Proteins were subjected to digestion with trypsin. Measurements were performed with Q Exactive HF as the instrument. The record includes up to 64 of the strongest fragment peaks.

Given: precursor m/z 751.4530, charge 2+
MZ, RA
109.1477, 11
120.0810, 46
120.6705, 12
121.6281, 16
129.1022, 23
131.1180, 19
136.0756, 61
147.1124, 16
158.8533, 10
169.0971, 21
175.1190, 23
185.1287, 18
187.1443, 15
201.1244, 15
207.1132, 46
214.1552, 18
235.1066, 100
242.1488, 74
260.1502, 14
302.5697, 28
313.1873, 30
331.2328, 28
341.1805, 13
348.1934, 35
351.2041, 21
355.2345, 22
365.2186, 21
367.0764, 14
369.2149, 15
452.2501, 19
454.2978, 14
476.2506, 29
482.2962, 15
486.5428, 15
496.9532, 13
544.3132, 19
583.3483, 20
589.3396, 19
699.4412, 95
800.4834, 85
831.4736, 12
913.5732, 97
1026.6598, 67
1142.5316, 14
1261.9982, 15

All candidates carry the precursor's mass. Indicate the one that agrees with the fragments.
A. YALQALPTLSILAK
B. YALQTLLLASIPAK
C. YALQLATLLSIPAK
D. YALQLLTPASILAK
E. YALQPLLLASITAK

Option D, YALQLLTPASILAK.

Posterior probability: 0.99
Assigned peaks: {"b2": 235.1066, "y9": 913.5732, "y7": 699.4412, "y8": 800.4834, "internal LQ": 242.1488, "y10": 1026.6598, "immonium Y": 136.0756, "a2": 207.1132, "b3": 348.1934, "internal ALQ": 313.1873, "b4": 476.2506, "y3": 331.2328, "y1-H2O": 129.1022, "internal LQL": 355.2345, "internal PA": 169.0971, "b5": 589.3396, "internal LQ-CO": 214.1552, "internal AL": 185.1287, "y1": 147.1124, "internal PASI": 369.2149, "y2-NH3": 201.1244, "internal PASIL": 482.2962}